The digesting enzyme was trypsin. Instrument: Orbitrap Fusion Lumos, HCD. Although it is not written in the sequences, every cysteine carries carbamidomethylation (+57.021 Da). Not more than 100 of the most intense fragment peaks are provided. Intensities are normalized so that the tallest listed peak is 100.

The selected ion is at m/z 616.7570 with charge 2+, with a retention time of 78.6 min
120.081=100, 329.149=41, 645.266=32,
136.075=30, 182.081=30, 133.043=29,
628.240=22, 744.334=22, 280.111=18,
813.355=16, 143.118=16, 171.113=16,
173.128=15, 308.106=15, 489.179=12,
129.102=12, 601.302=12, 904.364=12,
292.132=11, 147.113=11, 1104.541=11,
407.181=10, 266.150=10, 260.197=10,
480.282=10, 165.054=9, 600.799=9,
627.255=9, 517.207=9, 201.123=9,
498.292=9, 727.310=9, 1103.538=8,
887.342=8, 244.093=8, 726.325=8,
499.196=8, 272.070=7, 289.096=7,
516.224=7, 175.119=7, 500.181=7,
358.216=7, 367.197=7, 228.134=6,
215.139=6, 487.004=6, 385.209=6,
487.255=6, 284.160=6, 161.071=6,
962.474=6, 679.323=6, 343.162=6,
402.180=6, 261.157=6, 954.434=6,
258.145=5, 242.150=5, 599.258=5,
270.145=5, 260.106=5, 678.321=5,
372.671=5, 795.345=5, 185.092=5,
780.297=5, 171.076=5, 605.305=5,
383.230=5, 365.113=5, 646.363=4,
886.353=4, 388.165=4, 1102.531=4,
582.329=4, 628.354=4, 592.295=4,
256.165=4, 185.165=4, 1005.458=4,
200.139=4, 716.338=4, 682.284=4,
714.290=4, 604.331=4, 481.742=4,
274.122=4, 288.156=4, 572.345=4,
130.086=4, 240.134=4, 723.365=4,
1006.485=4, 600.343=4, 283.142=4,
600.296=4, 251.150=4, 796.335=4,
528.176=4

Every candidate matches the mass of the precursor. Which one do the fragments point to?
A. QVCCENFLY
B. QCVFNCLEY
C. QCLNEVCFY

C, sequence QCLNEVCFY.

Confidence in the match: high
What each peak is:
  182.08 y1
  329.15 y2
  489.18 y3
  289.10 b2
  402.18 b3
  516.22 b4
  645.27 b5
  744.33 b6
  904.36 b7
  272.07 b2-NH3
  499.20 b4-NH3
  627.26 b5-H2O
  628.24 b5-NH3
  726.33 b6-H2O
  727.31 b6-NH3
  886.35 b7-H2O
  887.34 b7-NH3
  716.34 a6
  343.16 internal NEV
  388.17 internal CLN
  517.21 internal CLNE
  120.08 imm. F
  133.04 imm. C(cam)
  136.08 imm. Y